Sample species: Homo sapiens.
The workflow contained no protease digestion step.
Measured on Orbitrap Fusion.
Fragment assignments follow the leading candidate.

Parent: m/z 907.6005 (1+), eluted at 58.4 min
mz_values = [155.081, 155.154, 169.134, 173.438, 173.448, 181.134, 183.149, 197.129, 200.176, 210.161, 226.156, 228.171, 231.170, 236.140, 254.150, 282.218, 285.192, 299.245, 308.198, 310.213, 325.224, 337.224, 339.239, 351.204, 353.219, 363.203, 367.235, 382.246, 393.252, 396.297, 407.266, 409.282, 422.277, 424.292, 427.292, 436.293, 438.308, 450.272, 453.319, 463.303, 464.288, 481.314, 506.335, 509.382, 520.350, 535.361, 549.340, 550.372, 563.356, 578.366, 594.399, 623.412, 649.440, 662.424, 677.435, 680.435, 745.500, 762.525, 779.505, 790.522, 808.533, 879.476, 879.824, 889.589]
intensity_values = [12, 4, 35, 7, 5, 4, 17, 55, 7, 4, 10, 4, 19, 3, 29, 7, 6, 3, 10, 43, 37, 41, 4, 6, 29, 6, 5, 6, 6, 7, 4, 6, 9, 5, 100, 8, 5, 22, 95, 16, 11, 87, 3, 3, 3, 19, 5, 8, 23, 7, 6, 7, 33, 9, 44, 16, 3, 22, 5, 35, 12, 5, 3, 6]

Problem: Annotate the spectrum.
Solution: 200.176: a2, 228.171: b2, 231.170: y2, 254.150: internal VGP, 285.192: b3, 310.213: internal PVL, 351.204: internal GPVP, 353.219: internal VGPV, 382.246: b4, 393.252: internal PVPV, 409.282: y4-H2O, 427.292: y4, 453.319: a5, 463.303: b5-H2O, 464.288: b5-NH3, 481.314: b5, 506.335: internal PVPVL, 550.372: a6, 578.366: b6, 623.412: y6, 649.440: a7, 677.435: b7, 680.435: y7, 762.525: a8, 779.505: y8, 790.522: b8, 889.589: p-H2O

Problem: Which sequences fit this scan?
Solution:
1. KVGPVPVLV, probability 99%

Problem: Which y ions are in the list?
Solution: y2, y4, y6, y7 and y8.

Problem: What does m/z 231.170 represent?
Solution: m/z 231.170: y2, the last 2 residues (LV), charge 1+.

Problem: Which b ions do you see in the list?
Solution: b2, b3, b4, b5, b6, b7 and b8.